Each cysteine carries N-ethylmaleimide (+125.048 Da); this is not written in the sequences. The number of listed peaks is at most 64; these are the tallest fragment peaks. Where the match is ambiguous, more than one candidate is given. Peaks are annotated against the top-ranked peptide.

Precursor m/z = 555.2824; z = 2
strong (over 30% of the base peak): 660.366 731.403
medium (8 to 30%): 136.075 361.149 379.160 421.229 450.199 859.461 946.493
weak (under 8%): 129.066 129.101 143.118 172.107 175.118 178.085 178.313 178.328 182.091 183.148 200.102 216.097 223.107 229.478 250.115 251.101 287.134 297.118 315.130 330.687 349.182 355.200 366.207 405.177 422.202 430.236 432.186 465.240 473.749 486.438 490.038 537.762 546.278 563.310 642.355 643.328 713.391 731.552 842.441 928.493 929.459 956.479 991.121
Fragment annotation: 175.118 [y1 +R], 349.182 [y3 +SS], 563.310 [y5 +IT], 660.366 [y6 +P], 330.687 [y6++], 731.403 [y7 +A], 366.207 [y7++], 859.461 [y8 +Q], 430.236 [y8++], 946.493 [y9 +S], 473.749 [y9++], 251.101 [b2 +YS], 379.160 [b3 +Q], 450.199 [b4 +A], 642.355 [y6-H2O], 713.391 [y7-H2O], 842.441 [y8-NH3], 421.229 [y8-H2O++], 929.459 [y9-NH3], 465.240 [y9-NH3++], 361.149 [b3-H2O], 432.186 [b4-H2O], 223.107 [a2], 422.202 [a4], 546.278 [precursor-H2O++], 172.107 [internal QA-CO], 200.102 [internal QA], 216.097 [internal SQ], 287.134 [internal SQA], 136.075 [imm. Y]
Peptide: YSQAPITSSR (confidence 0.99)
Monoisotopic mass: 1108.5513 Da
Mass error: -0.9 ppm
Backbone bonds with an ion: 7 of 9
Neutral mass: 1108.550 Da

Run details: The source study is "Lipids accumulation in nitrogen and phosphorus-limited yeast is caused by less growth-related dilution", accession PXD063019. Species listed for the study: Yarrowia lipolytica and Rhodotorula toruloides. The sample: strain: IFO0880; material: cells; method: label-free data-dependent acquisition, Orbitrap Fusion Lumos. Proteins were proteolysed with trypsin. For these spectra the fragmentation method was HCD.